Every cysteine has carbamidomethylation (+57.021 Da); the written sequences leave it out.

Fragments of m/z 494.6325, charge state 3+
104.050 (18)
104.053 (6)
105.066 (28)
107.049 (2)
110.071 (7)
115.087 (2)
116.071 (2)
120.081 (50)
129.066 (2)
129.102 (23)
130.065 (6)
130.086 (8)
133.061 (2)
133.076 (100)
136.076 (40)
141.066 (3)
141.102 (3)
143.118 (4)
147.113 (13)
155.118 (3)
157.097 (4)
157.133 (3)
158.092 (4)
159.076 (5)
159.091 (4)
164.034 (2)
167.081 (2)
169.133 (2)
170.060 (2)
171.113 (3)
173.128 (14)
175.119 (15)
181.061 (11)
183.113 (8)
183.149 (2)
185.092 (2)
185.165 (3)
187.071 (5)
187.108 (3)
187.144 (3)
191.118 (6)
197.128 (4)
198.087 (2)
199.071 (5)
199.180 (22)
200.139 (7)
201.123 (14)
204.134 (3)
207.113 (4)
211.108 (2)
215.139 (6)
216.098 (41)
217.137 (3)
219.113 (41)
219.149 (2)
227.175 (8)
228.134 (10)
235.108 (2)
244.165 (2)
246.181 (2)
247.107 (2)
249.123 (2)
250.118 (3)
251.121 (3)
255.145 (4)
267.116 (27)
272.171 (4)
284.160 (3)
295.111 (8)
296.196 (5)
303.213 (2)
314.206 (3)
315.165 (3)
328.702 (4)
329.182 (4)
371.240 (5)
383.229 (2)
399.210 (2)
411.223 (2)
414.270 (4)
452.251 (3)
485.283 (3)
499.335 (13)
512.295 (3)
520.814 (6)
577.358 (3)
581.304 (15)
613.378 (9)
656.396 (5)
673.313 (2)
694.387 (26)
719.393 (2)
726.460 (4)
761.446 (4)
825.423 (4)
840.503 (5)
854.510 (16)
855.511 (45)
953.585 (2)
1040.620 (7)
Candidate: SQIISLNLNPVRK - 0.90
Mods: none
Molecular formula: C65H116N20O19
Mass error: +2.1 ppm
Explained intensity: 17%
Bond coverage: 10 of 12
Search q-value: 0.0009
Neutral mass: 1480.876 Da
Residues the ladder does not order: S1-Q2, P10-V11
Ion assignments: 129.102 y1-H2O, 130.086 y1-NH3, 147.113 y1, 198.087 b2-H2O, 199.071 b2-NH3, 216.098 b2, 303.213 y2, 329.182 b3, 499.335 y4, 520.814 y9 2+, 577.358 y10 2+, 613.378 y5, 726.460 y6, 840.503 y7, 953.585 y8, 1040.620 y9

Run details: Digested with trypsin. Setup: Q Exactive, HCD.